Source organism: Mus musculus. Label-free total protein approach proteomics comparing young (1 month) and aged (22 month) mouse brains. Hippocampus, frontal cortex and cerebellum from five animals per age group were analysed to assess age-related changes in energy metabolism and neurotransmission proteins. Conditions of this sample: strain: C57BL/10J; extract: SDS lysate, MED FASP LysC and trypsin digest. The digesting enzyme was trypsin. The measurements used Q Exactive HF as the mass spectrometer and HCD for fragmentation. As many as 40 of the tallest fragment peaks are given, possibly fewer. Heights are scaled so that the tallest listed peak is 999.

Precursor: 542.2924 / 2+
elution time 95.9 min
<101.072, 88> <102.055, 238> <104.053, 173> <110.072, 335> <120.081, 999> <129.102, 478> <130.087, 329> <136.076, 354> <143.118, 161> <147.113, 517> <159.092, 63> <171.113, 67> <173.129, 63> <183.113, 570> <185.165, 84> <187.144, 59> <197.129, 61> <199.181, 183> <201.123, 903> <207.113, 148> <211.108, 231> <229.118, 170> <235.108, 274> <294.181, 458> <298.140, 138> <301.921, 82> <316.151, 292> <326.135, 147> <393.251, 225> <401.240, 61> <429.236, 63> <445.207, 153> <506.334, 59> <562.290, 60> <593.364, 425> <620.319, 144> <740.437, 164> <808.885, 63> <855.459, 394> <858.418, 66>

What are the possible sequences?
EVDFSIVFK [almost certain, 99%]

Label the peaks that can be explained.
120.081 imm(F); 201.123 a2+; 147.113 y1+; 129.102 y1-H2O+; 294.181 y2+; 593.364 y5+; 855.459 y7+; 130.087 y1-NH3+; 316.151 a3+; 235.108 int. FS; 102.055 a1+; 211.108 b2-H2O+; 393.251 y3+; 229.118 b2+; 740.437 y6+; 207.113 int. FS-CO; 326.135 b3-H2O+; 506.334 y4+

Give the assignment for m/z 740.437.
Ion: y6+. m/z: 740.437. Corresponds to the last 6 residues (FSIVFK), charge 1+.

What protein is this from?
Rhophilin-2 (Rhpn2, Q8BWR8), residues 122 to 130.